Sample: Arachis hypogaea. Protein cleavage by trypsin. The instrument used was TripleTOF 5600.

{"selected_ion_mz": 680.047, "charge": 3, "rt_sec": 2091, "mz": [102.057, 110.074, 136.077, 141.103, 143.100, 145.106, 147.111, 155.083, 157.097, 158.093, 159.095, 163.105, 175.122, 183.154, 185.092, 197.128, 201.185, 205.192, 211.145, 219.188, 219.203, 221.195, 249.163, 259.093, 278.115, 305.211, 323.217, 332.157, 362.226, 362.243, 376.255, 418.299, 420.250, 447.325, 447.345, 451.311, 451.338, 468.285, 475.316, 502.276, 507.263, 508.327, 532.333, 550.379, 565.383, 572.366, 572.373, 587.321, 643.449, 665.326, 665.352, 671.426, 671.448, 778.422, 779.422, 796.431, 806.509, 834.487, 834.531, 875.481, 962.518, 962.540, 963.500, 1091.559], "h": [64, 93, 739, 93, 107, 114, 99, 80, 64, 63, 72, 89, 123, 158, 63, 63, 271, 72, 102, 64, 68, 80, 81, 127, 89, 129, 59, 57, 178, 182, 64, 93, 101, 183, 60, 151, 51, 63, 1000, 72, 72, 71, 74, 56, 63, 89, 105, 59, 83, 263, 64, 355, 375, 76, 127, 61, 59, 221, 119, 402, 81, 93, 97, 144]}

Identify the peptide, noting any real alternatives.
[iTRAQ8plex]-GLPVYIESPIYNVNR (prob. 99%)

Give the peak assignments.
102.06 [Imm-E], 136.08 [Imm-Y], 157.10 [int SP-CO], 158.09 [y1-NH3], 175.12 [y1], 185.09 [int SP], 197.13 [int PV], 211.15 [int LP], 278.12 [int YN], 362.24 [b1], 447.33 [a2], 475.32 [b2], 502.28 [y4], 572.37 [b3], 587.32 [int PIYNV], 643.45 [a4], 665.33 [y5], 671.45 [b4], 778.42 [y6], 806.51 [a5], 834.49 [b5], 875.48 [y7], 962.52 [y8], 1091.56 [y9]

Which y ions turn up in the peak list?
y1, y4, y5, y6, y7, y8 and y9.

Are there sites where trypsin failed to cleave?
No.

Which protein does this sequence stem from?
glutamate synthase (NADH) (Ahy_A07g034061, A0A445CAS1), residues 1458 to 1472; number of other genes with the same peptide: 1.